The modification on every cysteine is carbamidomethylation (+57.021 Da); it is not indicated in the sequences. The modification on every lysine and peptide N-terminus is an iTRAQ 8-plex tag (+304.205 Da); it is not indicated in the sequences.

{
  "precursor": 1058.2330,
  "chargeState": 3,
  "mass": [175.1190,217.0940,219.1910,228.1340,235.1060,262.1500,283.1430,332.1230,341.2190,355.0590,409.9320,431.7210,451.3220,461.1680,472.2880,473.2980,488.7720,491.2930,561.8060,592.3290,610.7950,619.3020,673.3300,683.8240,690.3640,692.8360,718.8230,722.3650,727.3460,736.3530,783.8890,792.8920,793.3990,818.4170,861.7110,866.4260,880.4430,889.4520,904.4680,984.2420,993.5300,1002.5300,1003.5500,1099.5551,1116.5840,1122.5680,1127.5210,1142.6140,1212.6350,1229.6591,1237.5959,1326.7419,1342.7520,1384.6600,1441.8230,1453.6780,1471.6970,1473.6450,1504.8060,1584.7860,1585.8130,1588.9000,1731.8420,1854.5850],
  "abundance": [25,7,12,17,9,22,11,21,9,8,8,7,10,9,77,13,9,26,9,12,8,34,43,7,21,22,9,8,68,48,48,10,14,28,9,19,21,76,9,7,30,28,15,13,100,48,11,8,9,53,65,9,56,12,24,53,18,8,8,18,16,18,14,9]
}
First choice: WTSNSLEDFSLFVILNLAQW(diox)PISR
Est. probability: 0.90
PTMs: dioxidation on W20 | Theoretical neutral mass: 3171.6548 Da | Precursor mass error: +7.1 ppm | Matched intensity: 65% | Backbone bonds with an ion: 21 of 23 | Protein match: Uncharacterized protein (PTTT1_LOCUS12891, A0A8J9S1Z5) | Taxon: Phaeodactylum tricornutum | Observed mass: 3171.677 Da | Stretches of unproven order: S3-N4, P21-I22
Peak labels: {"175.1190": "y1", "262.1500": "y2", "472.2880": "y4", "690.3640": "y5", "818.4170": "y6", "889.4520": "y7", "1002.5300": "y8", "1116.5840": "y9", "1229.6591": "y10", "1342.7520": "y11", "1441.8230": "y12", "1588.9000": "y13", "491.2930": "b1", "592.3290": "b2", "793.3990": "b4", "880.4430": "b5", "993.5300": "b6", "1122.5680": "b7", "1237.5959": "b8", "1384.6600": "b9", "1471.6970": "b10", "1584.7860": "b11", "1731.8420": "b12", "228.1340": "y4-NH3++", "673.3300": "y5-NH3", "1099.5551": "y9-NH3", "1212.6350": "y10-NH3", "1453.6780": "b10-H2O", "235.1060": "internal FS", "341.2190": "internal ILN"}

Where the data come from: Sample: Phaeodactylum tricornutum. The sample: material: cells. Cleavage enzyme: trypsin. Recorded on LTQ Orbitrap Velos.